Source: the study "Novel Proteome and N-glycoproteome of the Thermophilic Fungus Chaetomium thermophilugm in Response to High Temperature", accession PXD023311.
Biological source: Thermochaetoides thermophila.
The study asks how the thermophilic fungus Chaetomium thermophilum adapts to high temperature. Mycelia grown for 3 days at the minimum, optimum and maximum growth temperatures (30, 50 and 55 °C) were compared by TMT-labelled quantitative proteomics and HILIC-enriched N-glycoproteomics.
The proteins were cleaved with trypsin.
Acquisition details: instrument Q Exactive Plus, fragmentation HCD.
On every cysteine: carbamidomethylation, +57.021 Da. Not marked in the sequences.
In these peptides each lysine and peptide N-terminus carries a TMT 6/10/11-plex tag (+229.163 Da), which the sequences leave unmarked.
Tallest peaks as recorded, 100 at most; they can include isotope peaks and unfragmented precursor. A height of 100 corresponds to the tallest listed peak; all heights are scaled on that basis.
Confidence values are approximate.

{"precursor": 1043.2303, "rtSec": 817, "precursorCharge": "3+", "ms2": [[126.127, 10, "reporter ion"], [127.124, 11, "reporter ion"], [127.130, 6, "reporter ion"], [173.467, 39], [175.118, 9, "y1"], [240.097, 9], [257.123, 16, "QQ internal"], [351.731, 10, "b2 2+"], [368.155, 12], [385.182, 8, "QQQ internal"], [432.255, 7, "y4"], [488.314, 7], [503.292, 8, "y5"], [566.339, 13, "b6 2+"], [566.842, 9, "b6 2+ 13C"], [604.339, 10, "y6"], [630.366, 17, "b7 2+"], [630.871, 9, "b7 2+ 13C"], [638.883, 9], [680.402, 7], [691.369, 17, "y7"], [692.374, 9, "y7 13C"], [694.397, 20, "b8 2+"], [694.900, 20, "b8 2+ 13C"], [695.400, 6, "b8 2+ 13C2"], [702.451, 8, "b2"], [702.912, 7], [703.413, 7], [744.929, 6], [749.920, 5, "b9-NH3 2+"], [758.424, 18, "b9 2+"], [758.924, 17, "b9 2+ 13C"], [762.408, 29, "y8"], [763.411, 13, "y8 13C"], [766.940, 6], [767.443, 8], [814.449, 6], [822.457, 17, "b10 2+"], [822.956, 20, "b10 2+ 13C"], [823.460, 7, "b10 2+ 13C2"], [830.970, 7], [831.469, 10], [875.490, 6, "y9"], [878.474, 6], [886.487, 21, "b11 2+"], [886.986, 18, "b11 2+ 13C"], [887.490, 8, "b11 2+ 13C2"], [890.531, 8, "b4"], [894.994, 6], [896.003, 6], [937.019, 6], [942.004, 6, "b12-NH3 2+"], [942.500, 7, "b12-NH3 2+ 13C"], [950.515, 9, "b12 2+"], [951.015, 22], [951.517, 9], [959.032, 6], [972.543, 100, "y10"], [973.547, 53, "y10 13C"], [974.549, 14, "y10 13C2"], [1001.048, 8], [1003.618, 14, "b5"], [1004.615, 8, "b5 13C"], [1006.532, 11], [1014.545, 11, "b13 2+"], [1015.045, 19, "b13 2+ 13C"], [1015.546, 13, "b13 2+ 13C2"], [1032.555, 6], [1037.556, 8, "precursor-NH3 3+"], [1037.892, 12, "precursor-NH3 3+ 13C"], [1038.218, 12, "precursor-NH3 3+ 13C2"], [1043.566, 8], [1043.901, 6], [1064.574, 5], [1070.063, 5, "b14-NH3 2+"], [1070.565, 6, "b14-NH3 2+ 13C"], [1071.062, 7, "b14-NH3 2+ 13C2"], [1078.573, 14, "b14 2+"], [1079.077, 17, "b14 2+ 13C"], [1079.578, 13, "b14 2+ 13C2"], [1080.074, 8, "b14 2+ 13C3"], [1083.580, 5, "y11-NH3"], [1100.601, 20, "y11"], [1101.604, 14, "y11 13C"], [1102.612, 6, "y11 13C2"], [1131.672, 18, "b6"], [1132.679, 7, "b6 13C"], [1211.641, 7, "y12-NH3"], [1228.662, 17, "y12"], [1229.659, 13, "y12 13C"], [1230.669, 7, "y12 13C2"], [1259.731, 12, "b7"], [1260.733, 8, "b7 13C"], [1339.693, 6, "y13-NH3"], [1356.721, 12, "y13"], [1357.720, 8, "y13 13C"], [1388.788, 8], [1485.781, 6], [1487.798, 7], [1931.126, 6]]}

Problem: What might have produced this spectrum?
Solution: KDSTIQQQQQQQQQPIASTAGSIR
Confidence: 0.99
Competing matches: none close

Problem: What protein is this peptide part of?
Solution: Uncharacterized protein (CTHT_0043980, G0S8Z4, Chaetomium thermophilum), residues 95 to 118.

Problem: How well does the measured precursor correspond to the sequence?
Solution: Error in ppm: -3.1 (calculated m/z 1043.2335).

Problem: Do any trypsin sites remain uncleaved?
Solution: Number missed: 1, directly after K1.